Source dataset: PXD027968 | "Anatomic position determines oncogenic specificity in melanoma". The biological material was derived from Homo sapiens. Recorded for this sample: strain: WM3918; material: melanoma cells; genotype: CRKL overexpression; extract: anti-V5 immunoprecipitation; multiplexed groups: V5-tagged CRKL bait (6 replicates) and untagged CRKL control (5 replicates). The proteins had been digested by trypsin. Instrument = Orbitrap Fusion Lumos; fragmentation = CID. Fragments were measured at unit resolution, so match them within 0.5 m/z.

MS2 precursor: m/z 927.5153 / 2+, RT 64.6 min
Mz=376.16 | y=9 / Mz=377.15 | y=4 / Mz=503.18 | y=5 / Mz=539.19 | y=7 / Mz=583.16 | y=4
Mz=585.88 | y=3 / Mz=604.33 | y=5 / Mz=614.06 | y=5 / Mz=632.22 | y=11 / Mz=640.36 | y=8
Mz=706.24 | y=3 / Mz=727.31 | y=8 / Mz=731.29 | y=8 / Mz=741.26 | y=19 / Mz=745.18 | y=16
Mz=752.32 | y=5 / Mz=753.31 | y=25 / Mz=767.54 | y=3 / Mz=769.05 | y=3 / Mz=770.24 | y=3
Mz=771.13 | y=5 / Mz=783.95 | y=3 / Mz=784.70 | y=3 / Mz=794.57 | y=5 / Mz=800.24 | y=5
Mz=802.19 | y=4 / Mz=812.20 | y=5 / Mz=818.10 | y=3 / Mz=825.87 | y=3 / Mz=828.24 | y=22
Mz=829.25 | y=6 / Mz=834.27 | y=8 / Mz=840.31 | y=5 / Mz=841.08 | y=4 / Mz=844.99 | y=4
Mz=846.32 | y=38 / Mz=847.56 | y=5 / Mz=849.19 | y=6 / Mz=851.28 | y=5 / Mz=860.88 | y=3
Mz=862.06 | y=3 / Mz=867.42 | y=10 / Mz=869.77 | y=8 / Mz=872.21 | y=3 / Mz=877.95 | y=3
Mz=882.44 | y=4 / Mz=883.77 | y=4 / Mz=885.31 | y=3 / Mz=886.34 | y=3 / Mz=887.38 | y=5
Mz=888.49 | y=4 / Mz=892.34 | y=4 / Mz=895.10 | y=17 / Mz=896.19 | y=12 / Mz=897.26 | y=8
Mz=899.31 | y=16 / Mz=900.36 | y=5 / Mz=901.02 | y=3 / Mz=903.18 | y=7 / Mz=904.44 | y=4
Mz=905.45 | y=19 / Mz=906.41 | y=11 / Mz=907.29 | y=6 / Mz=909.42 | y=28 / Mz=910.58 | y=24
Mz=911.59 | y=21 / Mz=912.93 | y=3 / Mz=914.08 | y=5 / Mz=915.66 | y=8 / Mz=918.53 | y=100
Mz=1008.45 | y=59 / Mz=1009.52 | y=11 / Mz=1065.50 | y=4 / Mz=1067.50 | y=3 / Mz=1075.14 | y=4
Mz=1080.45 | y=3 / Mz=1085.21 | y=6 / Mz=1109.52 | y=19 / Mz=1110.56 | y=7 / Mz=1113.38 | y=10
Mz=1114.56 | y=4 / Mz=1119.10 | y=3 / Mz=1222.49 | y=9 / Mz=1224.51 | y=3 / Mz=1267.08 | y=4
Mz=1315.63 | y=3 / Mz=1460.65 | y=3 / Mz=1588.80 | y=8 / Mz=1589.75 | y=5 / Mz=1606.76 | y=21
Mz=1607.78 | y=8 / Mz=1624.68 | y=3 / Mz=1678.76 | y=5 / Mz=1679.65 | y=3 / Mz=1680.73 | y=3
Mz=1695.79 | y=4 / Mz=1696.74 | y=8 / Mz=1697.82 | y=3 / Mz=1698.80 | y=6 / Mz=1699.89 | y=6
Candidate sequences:
* [TMT6plex]-DASELTPAVTTYK[TMT6plex] | very strong, 99%
Calculated mass: 1853.0188 Da | Explained intensity: 43% | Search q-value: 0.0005 | Protein's organism: Streptococcus sp. | Measured neutral mass: 1853.016 Da | Termini: one end was not made by the enzyme | Residues whose order the peaks leave open: D1-S3, P7-A8
Labelled peaks: 376.16 -> y1 | 503.18 -> b3 | 539.19 -> y2 | 632.22 -> b4 | 640.36 -> y3 | 727.31 -> b5-H2O | 741.26 -> y4 | 745.18 -> b5 | 828.24 -> b6-H2O | 829.25 -> b6-H2O 13C | 840.31 -> y5 | 846.32 -> b6 | 918.53 -> precursor-H2O(2+) | 1008.45 -> y7 | 1009.52 -> y7 13C | 1109.52 -> y8 | 1110.56 -> y8 13C | 1113.38 -> b9 | 1114.56 -> b9 13C | 1222.49 -> y9 | 1315.63 -> b11 | 1460.65 -> b12-H2O